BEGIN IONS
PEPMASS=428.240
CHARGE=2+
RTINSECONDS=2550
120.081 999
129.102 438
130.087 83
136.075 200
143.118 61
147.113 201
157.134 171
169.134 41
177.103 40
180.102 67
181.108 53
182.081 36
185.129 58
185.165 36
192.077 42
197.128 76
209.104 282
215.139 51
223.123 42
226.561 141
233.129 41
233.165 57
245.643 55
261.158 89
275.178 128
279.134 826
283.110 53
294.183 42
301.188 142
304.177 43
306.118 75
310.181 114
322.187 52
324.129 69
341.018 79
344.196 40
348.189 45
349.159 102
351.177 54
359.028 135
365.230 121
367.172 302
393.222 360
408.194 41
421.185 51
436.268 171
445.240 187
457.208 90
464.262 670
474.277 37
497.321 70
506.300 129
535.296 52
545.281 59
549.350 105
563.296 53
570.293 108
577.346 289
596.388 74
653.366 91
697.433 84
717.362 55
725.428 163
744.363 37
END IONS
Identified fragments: 182.081 (y1) | 279.134 (y2) | 185.129 (b2) | 393.222 (b4) | 464.262 (b5) | 577.346 (b6) | 157.134 (a2) | 365.230 (a4) | 436.268 (a5) | 549.350 (a6) | 322.187 (internal IAH) | 136.075 (imm(Y))
Peptide: AIAHAIPY, 95%
PTMs: none | Chemical formula: C41H62N10O10 | Calculated monoisotopic mass: 854.4650 Da | Explained intensity: 35% | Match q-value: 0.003 | Protein: ABC-type dipeptide transport system, periplasmic component (Ferpe_0409, H9UAK6) | Location: 305-312 | Measured neutral mass: 854.465 Da | Residues the ladder does not order: A1-I2, A3-H4

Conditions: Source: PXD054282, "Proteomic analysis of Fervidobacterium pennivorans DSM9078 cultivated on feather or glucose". Source organism: Fervidobacterium pennivorans DSM 9078. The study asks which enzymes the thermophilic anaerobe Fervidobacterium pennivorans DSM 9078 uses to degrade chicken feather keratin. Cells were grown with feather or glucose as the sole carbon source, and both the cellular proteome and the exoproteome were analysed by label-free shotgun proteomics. The peptides result from digestion with trypsin. The experiment used Orbitrap Exploris 480 as its mass spectrometer.